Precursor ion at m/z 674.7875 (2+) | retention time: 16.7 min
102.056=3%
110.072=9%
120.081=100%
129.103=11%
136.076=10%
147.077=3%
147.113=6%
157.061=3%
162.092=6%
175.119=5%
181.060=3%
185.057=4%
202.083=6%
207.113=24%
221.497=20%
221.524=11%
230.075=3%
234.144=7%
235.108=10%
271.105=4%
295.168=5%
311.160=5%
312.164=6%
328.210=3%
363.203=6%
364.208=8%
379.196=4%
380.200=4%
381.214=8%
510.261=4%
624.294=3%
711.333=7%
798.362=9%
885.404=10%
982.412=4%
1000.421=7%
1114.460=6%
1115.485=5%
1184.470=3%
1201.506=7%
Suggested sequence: FSNS[Formyl]SSSNEFSK (0.85)
Molecular formula: C56H81N15O24
Precursor mass error: +1.9 ppm
Explained intensity: 68%
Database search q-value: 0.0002
Protein match: Filaggrin-2 (FLG2, Q5D862)
Residues: 404-415
Organism: Homo sapiens
Order not shown by the fragments: none
Fragment annotation:
120.081 → immonium F
207.113 → a2
129.103 → y1-18
235.108 → b2
885.404 → y8
798.362 → y7
381.214 → y3
1000.421 → y9
1201.506 → y11
711.333 → y6
234.144 → y2
1114.460 → y10
147.113 → y1
363.203 → y3-18
202.083 → int(SN)
982.412 → y9-18
510.261 → y4
230.075 → int(NS[Formyl])
102.056 → immonium E
1184.470 → b11-18
624.294 → y5

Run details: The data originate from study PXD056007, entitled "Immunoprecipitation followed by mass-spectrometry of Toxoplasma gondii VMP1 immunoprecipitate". Species of origin: Toxoplasma gondii RH. Experimental condition: strain: RH TIR1; material: tachyzoites grown in human foreskin fibroblasts; genotype: VMP1 auxin-inducible degron, HA-tagged; treatment: no auxin (IAA); time: 48 h post-infection; extract: anti-HA immunoprecipitate. Protein cleavage by trypsin. Setup: Q Exactive HF, HCD.